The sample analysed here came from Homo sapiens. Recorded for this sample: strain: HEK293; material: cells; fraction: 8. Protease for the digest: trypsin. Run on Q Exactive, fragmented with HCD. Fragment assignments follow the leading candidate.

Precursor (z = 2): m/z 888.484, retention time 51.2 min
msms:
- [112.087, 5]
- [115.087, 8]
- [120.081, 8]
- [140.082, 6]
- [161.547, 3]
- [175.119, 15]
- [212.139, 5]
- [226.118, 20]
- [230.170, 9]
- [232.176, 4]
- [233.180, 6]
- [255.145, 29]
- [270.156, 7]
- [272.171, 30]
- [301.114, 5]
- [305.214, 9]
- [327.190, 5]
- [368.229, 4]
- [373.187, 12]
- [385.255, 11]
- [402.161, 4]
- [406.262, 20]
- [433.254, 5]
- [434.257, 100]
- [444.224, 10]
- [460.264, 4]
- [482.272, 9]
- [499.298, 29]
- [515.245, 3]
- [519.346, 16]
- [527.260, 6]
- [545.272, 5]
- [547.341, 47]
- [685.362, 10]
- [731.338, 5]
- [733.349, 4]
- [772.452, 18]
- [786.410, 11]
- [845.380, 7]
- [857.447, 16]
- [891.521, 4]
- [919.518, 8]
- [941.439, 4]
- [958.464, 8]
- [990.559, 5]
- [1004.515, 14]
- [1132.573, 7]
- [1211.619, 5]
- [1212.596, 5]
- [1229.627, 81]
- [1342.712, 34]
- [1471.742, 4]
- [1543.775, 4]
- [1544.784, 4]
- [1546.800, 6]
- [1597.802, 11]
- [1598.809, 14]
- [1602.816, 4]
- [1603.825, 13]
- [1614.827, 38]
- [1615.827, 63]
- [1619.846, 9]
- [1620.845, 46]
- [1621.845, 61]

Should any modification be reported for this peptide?
Yes, specifically a TMTpro tag on the N-terminus.

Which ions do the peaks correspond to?
175.12 is y1 +R; 272.17 is y2 +P; 385.26 is y3 +L; 499.30 is y4 +N; 685.36 is y6 +GE; 786.41 is y7 +T; 857.45 is y8 +A; 1004.52 is y9 +F; 1132.57 is y10 +Q; 1229.63 is y11 +P; 1342.71 is y12 +L; 434.26 is b1 +[+304.2071]-E; 547.34 is b2 +L; 772.45 is b4 +PQ; 919.52 is b5 +F; 990.56 is b6 +A; 255.15 is y2-NH3; 368.23 is y3-NH3; 482.27 is y4-NH3; 1211.62 is y11-H2O; 1212.60 is y11-NH3; 406.26 is a1; 519.35 is a2; 891.52 is a5; 226.12 is internal PQ; 301.11 is internal GEN; 373.19 is internal PQF; 402.16 is internal TGEN; 444.22 is internal PQFA; 545.27 is internal PQFAT; 112.09 is immonium R-NH3; 120.08 is immonium F; 305.21 is intact tag

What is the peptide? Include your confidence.
#1 [+304.2071]-ELPQFATGENLPR	firm

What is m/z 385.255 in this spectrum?
Peak m/z 385.255 -> y3: the last 3 residues (LPR), charge 1+.

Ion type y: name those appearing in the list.
y1, y2, y3, y4, y6, y7, y8, y9, y10, y11 and y12.